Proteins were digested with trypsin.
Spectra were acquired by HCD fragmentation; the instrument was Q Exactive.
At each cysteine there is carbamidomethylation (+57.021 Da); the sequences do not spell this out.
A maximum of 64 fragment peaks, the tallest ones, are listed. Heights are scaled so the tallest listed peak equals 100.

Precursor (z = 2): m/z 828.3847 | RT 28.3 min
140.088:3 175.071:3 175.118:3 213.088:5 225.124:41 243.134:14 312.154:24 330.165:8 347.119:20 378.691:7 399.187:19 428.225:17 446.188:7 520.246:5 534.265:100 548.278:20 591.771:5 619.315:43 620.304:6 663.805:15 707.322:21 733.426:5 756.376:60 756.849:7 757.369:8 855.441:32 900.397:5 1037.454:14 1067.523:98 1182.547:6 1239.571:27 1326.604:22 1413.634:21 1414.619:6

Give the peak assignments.
175.071,internal SS
175.118,y1
213.088,internal DP
225.124,b2-H2O
243.134,b2
312.154,b3-H2O
330.165,b3
347.119,internal SSGD
399.187,b4-H2O
428.225,y8 2+
534.265,y10 2+
548.278,y5
619.315,y6
663.805,y13 2+
707.322,y14 2+
756.376,y7
756.849,y15 2+
855.441,y8
900.397,b9
1037.454,b10
1067.523,y10
1182.547,y11
1239.571,y12
1326.604,y13
1413.634,y14

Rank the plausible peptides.
[+42.0106]-TVSSGDPDVHATNSAR
Estimated confidence: confident, 99%

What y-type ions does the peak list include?
y1, y5, y6, y7, y8, y10, y11, y12, y13, y14 and y15.

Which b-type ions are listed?
b2, b3, b9 and b10.